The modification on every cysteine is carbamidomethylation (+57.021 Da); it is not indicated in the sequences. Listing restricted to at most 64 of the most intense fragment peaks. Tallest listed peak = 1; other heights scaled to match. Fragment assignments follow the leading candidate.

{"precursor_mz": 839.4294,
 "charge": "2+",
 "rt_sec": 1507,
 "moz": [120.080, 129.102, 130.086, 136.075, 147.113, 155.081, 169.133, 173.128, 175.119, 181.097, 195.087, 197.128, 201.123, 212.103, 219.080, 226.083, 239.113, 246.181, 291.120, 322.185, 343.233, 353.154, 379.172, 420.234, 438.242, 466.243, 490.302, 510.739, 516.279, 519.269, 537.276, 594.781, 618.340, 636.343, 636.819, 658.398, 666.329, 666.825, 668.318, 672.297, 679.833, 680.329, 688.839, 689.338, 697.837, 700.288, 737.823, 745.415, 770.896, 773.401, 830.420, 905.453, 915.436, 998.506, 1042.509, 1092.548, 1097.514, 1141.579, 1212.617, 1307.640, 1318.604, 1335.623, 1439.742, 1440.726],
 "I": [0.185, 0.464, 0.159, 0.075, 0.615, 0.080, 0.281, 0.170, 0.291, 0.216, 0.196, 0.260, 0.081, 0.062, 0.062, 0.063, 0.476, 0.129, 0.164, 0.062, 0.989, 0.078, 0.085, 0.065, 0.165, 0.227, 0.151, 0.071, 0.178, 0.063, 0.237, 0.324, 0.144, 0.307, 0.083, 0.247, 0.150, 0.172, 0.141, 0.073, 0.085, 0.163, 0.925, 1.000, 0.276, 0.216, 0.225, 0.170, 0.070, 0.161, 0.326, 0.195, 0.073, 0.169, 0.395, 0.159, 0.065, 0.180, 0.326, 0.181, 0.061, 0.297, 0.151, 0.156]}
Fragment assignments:
* 147.113 = y1 +K
* 246.181 = y2 +V
* 343.233 = y3 +P
* 490.302 = y4 +F
* 905.453 = y8
* 1042.509 = y9 +H
* 1141.579 = y10 +V
* 1212.617 = y11 +A
* 1439.742 = y13 +NI
* 770.896 = y14^2 +T
* 239.113 = b2 +HT
* 353.154 = b3 +N
* 466.243 = b4 +I
* 537.276 = b5 +A
* 636.343 = b6 +V
* 773.401 = b7 +H
* 510.739 = b9^2 +CS
* 594.781 = b11^2 +PA
* 1335.623 = b12 +F
* 668.318 = b12^2
* 129.102 = y1-H2O
* 130.086 = y1-NH3
* 519.269 = b5-H2O
* 618.340 = b6-H2O
* 1318.604 = b12-NH3
* 438.242 = a4
* 830.420 = parent-H2O^2
* 169.133 = internal PV-CO
* 197.128 = internal PV
* 120.080 = immonium F
ID: HTNIAVHCSPAFPVK
Confidence: almost certain
Other contenders: -
Cleavages seen: 12 of 14 | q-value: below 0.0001 | Protein match: Small ribosomal subunit protein uS17 N-terminal domain-containing protein (PHATRDRAFT_28562, B7G2U6) | Residues: 113-127 | Taxon: Phaeodactylum tricornutum | Neutral mass: 1676.844 Da | Residues whose order the peaks leave open: C8-S9, P10-A11

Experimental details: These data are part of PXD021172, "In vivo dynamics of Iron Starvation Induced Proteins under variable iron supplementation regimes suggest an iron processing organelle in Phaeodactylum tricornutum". Species sampled: Phaeodactylum tricornutum. The sample: material: cells. Proteins were subjected to digestion with trypsin. Note that the instrument was Q Exactive Plus.